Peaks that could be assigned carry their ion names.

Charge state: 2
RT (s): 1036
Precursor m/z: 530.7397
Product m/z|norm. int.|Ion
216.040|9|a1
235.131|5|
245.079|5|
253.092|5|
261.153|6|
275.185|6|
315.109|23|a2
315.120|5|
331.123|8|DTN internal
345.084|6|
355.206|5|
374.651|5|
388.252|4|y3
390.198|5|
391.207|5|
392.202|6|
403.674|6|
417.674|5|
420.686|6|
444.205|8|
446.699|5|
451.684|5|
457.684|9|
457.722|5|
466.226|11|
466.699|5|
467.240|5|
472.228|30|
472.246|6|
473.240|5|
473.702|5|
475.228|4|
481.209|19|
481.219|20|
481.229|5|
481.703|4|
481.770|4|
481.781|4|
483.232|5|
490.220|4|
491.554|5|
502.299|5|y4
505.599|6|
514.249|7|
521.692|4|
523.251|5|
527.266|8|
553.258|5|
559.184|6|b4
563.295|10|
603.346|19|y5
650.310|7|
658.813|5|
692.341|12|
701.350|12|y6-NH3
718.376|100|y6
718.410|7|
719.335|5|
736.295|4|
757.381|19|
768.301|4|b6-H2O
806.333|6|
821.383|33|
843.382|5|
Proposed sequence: Y(ph)VDTNLQK
Assignment confidence: 98%
Elemental formula: C43H70N11O18P
Precursor error: +1.0 ppm
Matched intensity: 32%
Neutral mass: 1059.465 Da
Residues the ladder does not order: Y1-V2, L6-K8

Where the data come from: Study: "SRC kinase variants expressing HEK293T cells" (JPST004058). Organism(s): Homo sapiens. Recorded for this sample: strain: HEK293T; material: cell lysate; extract: TiO2 phosphopeptide enrichment. Digest: trypsin.